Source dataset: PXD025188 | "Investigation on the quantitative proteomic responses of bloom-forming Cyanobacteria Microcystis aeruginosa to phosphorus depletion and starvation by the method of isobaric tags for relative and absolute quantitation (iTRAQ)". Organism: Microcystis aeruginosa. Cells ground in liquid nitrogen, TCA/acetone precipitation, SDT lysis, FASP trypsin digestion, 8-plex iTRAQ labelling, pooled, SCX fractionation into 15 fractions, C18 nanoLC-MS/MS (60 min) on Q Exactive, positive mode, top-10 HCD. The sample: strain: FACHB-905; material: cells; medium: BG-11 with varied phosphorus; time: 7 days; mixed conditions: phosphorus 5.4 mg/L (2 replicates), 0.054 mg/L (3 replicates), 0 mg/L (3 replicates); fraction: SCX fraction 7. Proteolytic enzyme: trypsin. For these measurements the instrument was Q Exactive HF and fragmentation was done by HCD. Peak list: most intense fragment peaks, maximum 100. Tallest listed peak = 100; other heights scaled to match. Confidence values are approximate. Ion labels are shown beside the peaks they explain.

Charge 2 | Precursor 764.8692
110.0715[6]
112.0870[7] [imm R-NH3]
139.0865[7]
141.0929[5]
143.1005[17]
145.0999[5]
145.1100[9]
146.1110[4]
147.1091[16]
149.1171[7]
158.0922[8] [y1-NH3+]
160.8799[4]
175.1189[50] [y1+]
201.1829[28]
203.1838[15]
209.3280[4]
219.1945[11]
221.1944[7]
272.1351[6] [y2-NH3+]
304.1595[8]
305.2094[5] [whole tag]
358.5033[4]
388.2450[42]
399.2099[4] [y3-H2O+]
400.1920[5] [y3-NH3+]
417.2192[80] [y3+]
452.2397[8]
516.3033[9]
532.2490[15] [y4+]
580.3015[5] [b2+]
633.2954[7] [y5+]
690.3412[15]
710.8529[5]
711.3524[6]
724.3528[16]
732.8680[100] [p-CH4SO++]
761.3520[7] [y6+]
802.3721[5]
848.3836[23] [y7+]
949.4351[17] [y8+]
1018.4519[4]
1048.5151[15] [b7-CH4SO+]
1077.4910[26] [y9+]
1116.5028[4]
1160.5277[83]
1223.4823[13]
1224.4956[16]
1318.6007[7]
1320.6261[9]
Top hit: [iTRAQ8plex]-M[Oxidation]QTSQTDQNR
ID confidence: 0.99
PTMs: an iTRAQ 8-plex tag on the N-terminus and oxidation on M1 | Elemental formula: C52[13C]7H101N20[15N]O24S | Calculated monoisotopic mass: 1527.7254 Da | Precursor mass error: -1.0 ppm | Intensity explained: 49% | Bonds covered: 8 of 9 | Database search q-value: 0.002 | Protein's organism: Microcystis aeruginosa | Residues the ladder does not order: Q8-N9